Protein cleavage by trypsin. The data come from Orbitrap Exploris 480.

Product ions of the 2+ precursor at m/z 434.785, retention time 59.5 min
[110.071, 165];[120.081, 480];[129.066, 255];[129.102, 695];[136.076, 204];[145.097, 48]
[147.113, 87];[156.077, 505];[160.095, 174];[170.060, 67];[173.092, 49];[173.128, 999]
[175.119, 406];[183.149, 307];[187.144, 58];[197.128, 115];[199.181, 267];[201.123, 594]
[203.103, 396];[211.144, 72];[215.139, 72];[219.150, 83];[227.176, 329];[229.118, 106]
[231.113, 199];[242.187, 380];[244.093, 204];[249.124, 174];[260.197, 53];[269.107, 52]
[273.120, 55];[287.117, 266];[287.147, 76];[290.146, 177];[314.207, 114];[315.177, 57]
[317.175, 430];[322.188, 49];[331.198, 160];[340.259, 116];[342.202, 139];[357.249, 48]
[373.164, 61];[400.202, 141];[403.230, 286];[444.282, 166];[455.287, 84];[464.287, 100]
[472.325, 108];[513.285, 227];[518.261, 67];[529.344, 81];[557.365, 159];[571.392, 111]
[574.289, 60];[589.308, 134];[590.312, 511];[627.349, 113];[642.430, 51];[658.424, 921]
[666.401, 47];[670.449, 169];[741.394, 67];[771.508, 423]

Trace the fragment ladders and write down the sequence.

A precursor at m/z 434.785 with charge 2+ means a neutral mass of 867.555 Da.

Beginning at water plus a proton (19.018), read the y ions from the C-terminus:
y1 175.119: +156.101 = R
y? 472.325: +297.206 = a gap that this step does not resolve
y? 571.392: +99.067 = V
y? 658.424: +87.032 = S
y? 771.508: +113.084 = L/I
Final y -> MH+: 97.05 = P

These singly charged ions give only part of the sequence: PLSV(297.206 Da)R. Read L as L or I.

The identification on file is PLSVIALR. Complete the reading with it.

297.206 Da is IAL, whose residues add up to 297.205.
The peptide's calculated mass is 867.554 Da.

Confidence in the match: 99%
Matched peaks:
175.12  y1
183.15  a2
211.14  b2
472.33  y4
571.39  y5
658.42  y6
771.51  y7